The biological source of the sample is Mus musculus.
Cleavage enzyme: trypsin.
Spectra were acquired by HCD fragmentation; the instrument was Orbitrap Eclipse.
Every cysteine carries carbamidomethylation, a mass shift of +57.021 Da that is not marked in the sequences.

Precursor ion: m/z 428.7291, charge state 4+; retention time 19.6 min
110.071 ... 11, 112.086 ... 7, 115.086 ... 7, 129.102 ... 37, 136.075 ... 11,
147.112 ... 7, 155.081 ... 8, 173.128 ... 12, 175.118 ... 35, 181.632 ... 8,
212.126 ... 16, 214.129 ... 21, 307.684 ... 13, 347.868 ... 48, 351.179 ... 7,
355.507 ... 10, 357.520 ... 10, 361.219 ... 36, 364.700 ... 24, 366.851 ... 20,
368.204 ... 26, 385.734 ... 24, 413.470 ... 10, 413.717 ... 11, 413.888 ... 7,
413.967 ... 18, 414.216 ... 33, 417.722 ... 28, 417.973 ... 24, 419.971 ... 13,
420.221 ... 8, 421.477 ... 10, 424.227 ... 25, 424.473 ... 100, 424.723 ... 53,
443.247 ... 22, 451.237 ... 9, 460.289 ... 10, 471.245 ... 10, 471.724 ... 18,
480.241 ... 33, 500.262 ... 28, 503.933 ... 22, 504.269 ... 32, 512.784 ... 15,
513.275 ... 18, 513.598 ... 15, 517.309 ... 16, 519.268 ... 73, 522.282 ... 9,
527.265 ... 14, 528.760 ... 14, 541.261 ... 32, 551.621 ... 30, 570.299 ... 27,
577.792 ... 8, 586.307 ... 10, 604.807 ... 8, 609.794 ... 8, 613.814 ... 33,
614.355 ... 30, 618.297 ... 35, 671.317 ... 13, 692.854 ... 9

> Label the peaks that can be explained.
175.118 is y1 +R, 361.219 is y3 +SV, 460.289 is y4 +V, 517.309 is y5 +G, 614.355 is y6 +P, 307.684 is y6 2+, 385.734 is y7 2+ +R, 443.247 is y8 2+ +D, 347.868 is y9 3+ +R, 500.262 is y14 3+, 519.268 is y15 3+ +G, 214.129 is b2 +RG, 368.204 is b4 +PG, 671.317 is b7 +TSD, 414.216 is b8 2+ +R, 471.724 is b9 2+ +D, 366.851 is b10 3+ +R, 451.237 is b13 3+ +PGV, 480.241 is b14 3+ +S, 512.784 is y9-NH3 2+, 570.299 is y10-NH3 2+, 613.814 is y11-NH3 2+, 692.854 is y13-NH3 2+, 351.179 is b4-NH3, 541.261 is b10-NH3 2+, 618.297 is b12-NH3 2+, 424.227 is p-H2O 4+, 424.473 is p-NH3 4+, 155.081 is int(GP), 112.086 is imm. R-NH3, 424.723 is p-NH3 4+ iso1

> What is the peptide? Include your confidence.
RGPGTSDRDRPGVSVR (prob. 99%)